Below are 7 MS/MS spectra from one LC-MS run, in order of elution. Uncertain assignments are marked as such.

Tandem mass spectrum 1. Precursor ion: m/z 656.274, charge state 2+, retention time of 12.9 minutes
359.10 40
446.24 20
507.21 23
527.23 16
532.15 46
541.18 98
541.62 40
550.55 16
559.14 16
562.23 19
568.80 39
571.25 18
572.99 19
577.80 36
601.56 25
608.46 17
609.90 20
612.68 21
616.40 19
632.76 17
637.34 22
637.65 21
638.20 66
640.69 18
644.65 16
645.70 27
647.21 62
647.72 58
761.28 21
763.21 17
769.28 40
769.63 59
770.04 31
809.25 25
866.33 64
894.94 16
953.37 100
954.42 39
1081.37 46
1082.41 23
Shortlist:
1. MVQSGGCSANDSR - 0.85
Fragment assignments:
mz,ion
562.23,y5
809.25,y8
866.33,y9
953.37,y10
1081.37,y11
541.18,y11^2
359.10,b3
446.24,b4
647.21,precursor-H2O^2
954.42,y10 iso1
1082.41,y11 iso1

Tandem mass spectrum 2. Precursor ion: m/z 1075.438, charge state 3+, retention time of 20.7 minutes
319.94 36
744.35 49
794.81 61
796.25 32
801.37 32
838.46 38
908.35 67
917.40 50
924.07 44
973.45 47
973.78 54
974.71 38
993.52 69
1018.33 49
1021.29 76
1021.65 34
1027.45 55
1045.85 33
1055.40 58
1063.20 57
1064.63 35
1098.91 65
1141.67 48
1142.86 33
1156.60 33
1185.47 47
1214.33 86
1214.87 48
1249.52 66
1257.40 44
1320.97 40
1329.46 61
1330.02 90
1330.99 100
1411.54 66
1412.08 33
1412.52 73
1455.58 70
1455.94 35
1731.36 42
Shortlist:
1. SGGNSYGSSGSSSYNTGSHGGYGTGSGGSSSYQ[Deamidated]GK - 0.50
2. SGGNSYGSSGSSSYN[Deamidated]TGSHGGYGTGSGGSSSYQGK - 0.15
3. SGGNSYGSSGSSSYNTGSHGGYGTGSGGSSSYQGK as its M+1 isotope - 0.10
Fragment assignments (top candidate):
mz,ion
794.81,y17^2
973.78,y21^2
1098.91,y23^2
1214.33,y26^2
1330.02,y29^2
1411.54,y30^2
1455.58,y31^2
1027.45,y33^3
1055.40,y22^2 or b23^2

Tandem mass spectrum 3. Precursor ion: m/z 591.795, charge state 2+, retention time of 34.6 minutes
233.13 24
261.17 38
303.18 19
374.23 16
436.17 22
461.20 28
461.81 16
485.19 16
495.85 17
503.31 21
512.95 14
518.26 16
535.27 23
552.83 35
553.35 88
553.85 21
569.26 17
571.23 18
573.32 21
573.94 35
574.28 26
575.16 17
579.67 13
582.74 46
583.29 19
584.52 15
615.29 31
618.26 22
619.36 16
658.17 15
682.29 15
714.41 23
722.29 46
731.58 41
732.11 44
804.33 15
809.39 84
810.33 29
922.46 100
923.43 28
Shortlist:
1. LFISGACDASAK - 0.90
Fragment assignments:
mz,ion
722.29,y8
809.39,y9
922.46,y10
461.81,y10^2
535.27,y11^2
261.17,b2
374.23,b3
461.20,b4
518.26,b5
571.23,b6-H2O
233.13,a2
582.74,precursor-H2O^2
810.33,y9 iso1
923.43,y10 iso1

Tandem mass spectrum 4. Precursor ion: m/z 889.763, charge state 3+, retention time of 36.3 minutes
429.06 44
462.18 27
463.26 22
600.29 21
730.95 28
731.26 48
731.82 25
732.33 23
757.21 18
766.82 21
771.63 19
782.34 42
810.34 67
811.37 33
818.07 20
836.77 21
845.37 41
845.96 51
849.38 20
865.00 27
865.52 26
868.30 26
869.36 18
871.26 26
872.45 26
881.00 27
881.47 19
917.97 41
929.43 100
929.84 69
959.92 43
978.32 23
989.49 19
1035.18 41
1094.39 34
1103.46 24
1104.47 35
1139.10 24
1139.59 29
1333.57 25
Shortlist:
1. LQTQEPLPAGSEQLAN[Deamidated]GSNPTAAEDK - 0.90
Fragment assignments:
mz,ion
462.18,y4
731.26,y7
845.37,y8
989.49,y10
1104.47,y11
881.00,y18^2
929.43,y19^2
600.29,b5
810.34,b7
978.32,b9
782.34,b15^2
868.30,b17^2
1103.46,b22^2
1139.10,b23^2
959.92,b19-H2O^2
1094.39,b22-H2O^2
836.77,y17-NH3^2 or y17-H2O^2
811.37,b7 iso1

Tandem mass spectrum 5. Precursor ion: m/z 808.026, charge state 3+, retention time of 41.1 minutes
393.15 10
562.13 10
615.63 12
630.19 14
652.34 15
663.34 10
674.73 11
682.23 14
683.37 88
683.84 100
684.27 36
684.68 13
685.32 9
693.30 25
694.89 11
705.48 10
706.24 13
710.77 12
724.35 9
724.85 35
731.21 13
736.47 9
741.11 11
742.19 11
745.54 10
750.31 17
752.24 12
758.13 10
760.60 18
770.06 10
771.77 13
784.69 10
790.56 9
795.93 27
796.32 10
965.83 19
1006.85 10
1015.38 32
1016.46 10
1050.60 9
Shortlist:
1. HTQESCETWGVNGETGTLVDMK - 0.60
Fragment assignments:
mz,ion
393.15,y3
706.24,y6
1050.60,y10
630.19,b11^2
965.83,b18^2
1015.38,b19^2

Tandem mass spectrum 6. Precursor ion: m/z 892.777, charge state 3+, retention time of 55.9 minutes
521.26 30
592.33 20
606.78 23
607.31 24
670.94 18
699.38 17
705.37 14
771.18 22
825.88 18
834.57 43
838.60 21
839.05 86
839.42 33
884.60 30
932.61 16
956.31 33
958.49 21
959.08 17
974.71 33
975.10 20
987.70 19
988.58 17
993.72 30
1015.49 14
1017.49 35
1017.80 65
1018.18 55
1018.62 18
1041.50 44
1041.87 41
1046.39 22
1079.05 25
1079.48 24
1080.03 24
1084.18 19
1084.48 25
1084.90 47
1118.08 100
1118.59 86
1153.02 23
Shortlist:
1. EGDAFELTCEAIGKPQPVMVTWVR - 0.75
Fragment assignments:
mz,ion
987.70,y8
699.38,y12^2
958.49,y17^2
1079.05,y19^2
1153.02,y20^2
670.94,y11^2 or y18-H2O^3

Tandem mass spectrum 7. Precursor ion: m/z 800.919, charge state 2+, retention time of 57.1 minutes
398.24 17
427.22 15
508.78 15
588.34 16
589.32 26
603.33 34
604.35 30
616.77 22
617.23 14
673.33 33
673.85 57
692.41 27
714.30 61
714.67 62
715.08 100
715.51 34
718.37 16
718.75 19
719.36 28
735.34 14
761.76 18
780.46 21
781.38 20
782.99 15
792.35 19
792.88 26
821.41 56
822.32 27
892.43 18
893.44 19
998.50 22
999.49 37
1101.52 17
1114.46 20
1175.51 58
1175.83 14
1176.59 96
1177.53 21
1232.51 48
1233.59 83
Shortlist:
1. VGVLGPWACDPIFAR - 0.99
Fragment assignments:
mz,ion
603.33,y5
718.37,y6
821.41,y7
892.43,y8
1175.51,y10
588.34,y10^2
1232.51,y11
616.77,y11^2
673.33,y12^2
780.46,b8
998.50,b10
398.24,a5
822.32,y7 iso1

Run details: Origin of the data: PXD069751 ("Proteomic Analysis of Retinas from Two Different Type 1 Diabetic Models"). The sample is from Mus musculus. Retinas homogenized in Tris with lithium dodecyl sulfate, reduced, alkylated, methanol-precipitated, trypsin digested, HLB cleanup; nanoLC (Aurora C18, 120 min gradient) with DIA on Orbitrap Eclipse, HCD. The sample: material: retina. Enzymatic digestion was performed using trypsin. Spectra from Orbitrap Eclipse, fragmentation method CID. Fragments were measured at unit resolution, so match them within 0.5 m/z.